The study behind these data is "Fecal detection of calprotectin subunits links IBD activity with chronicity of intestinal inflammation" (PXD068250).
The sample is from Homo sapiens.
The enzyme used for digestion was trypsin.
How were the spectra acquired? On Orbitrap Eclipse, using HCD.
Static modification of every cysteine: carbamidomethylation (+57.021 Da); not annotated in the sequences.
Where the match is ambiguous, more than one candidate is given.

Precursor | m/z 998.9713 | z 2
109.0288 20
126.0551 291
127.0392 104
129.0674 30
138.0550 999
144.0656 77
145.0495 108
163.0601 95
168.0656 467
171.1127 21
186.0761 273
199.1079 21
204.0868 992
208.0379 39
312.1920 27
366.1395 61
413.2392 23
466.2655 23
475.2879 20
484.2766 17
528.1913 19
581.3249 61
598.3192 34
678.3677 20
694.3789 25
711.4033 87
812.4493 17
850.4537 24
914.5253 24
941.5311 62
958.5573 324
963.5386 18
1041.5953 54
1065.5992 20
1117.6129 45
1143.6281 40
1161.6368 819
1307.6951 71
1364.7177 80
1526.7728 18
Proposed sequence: TPLTAN[Glycan:HexNAc2Hex3Fuc1]ITK
Conf.: fairly confident, 90%
Mods: an N-glycan of composition HexNAc2Hex3Fuc1 on N6 | Theoretical neutral mass: 1995.9246 Da | Precursor mass error: +1.7 ppm | Bond coverage: 7 of 8
Annotation:
m/z 138.0550: HexNAc fragment oxonium
m/z 144.0656: HexNAc fragment oxonium
m/z 168.0656: HexNAc-2H2O oxonium
m/z 171.1127: a2+
m/z 186.0761: HexNAc-H2O oxonium
m/z 199.1079: b2+
m/z 204.0868: HexNAc oxonium
m/z 312.1920: b3+
m/z 366.1395: HexHexNAc oxonium
m/z 413.2392: b4+
m/z 466.2655: b5-H2O+
m/z 475.2879: y4+
m/z 484.2766: b5+
m/z 528.1913: Hex2HexNAc oxonium
m/z 581.3249: Y1++
m/z 598.3192: b6+
m/z 694.3789: b7-NH3+
m/z 711.4033: b7+
m/z 812.4493: b8+
m/z 958.5573: Y0+
m/z 1161.6368: Y1+
m/z 1307.6951: Y1+Fuc+
m/z 1364.7177: Y2+
m/z 1526.7728: Y3+